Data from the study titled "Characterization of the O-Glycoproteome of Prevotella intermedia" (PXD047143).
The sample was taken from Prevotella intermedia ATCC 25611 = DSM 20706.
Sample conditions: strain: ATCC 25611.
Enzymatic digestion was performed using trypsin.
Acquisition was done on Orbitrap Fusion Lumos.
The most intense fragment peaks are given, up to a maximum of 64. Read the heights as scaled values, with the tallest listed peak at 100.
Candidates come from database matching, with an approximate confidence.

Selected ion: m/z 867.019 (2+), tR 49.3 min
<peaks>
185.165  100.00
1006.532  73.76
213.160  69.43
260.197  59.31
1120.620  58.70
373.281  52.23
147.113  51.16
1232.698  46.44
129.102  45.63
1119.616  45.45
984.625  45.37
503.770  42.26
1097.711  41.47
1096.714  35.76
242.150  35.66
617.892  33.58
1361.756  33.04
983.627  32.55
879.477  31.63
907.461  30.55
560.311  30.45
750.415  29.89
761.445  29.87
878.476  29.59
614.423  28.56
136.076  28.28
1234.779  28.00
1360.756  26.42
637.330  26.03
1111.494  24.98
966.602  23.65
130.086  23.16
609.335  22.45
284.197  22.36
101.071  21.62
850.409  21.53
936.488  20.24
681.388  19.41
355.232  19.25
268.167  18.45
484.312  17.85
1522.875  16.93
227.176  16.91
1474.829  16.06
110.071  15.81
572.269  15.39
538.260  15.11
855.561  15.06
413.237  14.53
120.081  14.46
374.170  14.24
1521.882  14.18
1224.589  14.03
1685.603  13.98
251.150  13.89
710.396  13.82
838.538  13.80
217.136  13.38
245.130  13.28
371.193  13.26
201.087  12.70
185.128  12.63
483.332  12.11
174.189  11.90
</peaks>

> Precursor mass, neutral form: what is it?
Computed: 1732.023 Da. Method: (m/z − 1.00728) × 2.

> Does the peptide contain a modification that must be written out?
Nope.

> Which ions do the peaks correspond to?
147.113 → y1
260.197 → y2
373.281 → y3
614.423 → y5
855.561 → y7
983.627 → y8
1096.714 → y9
213.160 → b2
284.197 → b3
413.237 → b4
637.330 → b6
750.415 → b7
878.476 → b8
1006.532 → b9
503.770 → b9^2
1119.616 → b10
560.311 → b10^2
1232.698 → b11
1360.756 → b12
129.102 → y1-H2O
130.086 → y1-NH3
483.332 → y4-H2O
484.312 → y4-NH3
838.538 → y7-NH3
966.602 → y8-NH3
185.165 → a2
609.335 → a6
185.128 → int IA
201.087 → int AE
227.176 → int IL
242.150 → int LQ
251.150 → int HL
355.232 → int QIL
101.071 → imm(Q)
110.071 → imm(H)
879.477 → b8 isotope
1097.711 → y9 isotope
1120.620 → b10 isotope
1361.756 → b12 isotope

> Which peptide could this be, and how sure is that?
VIAESHLQQILQLLK
Confidence: 99%

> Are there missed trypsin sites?
None present.

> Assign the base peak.
The identity of the m/z 185.165 peak is a2: the first 2 residues (VI), charge 1+, minus CO.

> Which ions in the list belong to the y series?
y1, y2, y3, y5, y7, y8 and y9.

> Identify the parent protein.
3-deoxy-D-manno-octulosonic acid transferase (CTM53_06680, A0AAJ3RU84), residues 273 to 287 (not unique: other genes encoding it, 12).